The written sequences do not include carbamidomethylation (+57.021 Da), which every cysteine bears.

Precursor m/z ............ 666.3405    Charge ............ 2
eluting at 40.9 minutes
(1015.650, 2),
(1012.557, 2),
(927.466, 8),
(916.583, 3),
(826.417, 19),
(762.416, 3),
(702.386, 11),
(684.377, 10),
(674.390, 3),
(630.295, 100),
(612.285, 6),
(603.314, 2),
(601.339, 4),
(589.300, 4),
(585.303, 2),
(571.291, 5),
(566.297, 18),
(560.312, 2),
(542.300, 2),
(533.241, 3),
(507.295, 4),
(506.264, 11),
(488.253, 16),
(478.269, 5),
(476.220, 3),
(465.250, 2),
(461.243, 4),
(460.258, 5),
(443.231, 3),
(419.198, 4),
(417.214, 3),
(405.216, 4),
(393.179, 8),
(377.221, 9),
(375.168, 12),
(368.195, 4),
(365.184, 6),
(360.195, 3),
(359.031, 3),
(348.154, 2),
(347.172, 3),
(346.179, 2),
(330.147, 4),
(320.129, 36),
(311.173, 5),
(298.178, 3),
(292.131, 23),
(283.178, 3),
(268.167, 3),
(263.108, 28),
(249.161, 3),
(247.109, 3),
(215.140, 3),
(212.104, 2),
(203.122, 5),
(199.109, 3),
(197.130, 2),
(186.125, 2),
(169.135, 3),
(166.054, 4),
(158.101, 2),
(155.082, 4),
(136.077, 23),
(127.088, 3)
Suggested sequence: AGYITPVPGGVGPM(+15.99) 99%
Matched intensity: 78%
Backbone bonds with an ion: 11 of 13
Source protein: Bifunctional methylenetetrahydrofolate dehydrogenase/cyclohydrolase, mitochondrial (MTHFD2, P13995)
Taxon: Homo sapiens
Observed mass: 1330.666 Da
Labelled peaks: int. PG-CO 127.09; imm Y 136.08; int. PG 155.08; y1 166.05; int. PV-CO 169.14; int. PV 197.13; y2-CH4SO 199.11; int. PGG 212.10; int. IT 215.14; y2 263.11; b3 292.13; int. TPV 298.18; int. VPGG 311.17; y3 320.13; int. PGGVG 368.20; a4 377.22; b4 405.22; y4 419.20; int. PGGVGP 465.25; y5 476.22; a5 478.27; b5-H2O 488.25; b5 506.26; int. PVPGGV 507.30; y6 533.24; y7-CH4SO 566.30; b6-H2O 585.30; b6 603.31; y7 630.30; a7 674.39; b7-H2O 684.38; b7 702.39; y9-CH4SO 762.42; y9 826.42; y10 927.47; b11 1012.56

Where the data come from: Taxonomy: Homo sapiens. The peptide ions were fragmented by HCD.